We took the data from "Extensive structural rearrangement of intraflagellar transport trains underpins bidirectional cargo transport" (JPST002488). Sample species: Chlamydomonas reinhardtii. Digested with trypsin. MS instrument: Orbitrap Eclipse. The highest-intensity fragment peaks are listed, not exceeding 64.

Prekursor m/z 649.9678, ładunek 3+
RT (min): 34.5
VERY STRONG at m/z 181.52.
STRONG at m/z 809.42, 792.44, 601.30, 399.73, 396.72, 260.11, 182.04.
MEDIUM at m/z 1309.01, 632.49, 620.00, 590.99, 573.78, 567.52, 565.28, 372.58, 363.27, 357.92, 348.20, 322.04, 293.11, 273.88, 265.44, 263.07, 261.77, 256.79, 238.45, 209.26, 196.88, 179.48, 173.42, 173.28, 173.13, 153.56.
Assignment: DM[+15.9949]VGSNPFYEPPGSHVAK
Assignment confidence: low
Observed mass: 1946.882 Da
Ion assignments: b2 263.07 | y7 2+ 348.20 | y8 2+ 396.72 | y8 792.44